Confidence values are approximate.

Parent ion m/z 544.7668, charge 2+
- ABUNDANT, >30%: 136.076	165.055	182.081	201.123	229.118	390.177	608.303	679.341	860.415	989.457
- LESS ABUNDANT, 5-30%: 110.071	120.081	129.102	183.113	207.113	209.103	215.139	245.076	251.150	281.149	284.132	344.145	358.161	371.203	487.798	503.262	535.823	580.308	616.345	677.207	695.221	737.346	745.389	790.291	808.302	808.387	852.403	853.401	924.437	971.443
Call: VEDELLHAY
Confidence: 99%
Mass error: +0.4 ppm
Bond coverage: 7 of 8
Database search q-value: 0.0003
Taxon: Homo sapiens
Order not shown by the fragments: H7-A8
Interpreted peaks: y1 +Y 182.081 | y3 +HA 390.177 | y4 +L 503.262 | y5 +L 616.345 | y6 +E 745.389 | y7 +D 860.415 | y8 +E 989.457 | b2 +VE 229.118 | b3 +D 344.145 | y8-H2O 971.443 | a2 201.123 | int HA 209.103 | int ED 245.076 | int LH 251.150 | int DEL 358.161 | imm. H 110.071 | imm. Y 136.076

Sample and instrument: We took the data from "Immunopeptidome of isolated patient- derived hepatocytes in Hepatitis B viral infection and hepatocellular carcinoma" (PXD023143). Biological source: Homo sapiens. Experimental condition: extract: HLA-I bound peptides (immunoprecipitation). Digestion enzyme: none used. Spectra were recorded on Orbitrap Fusion Lumos using HCD fragmentation.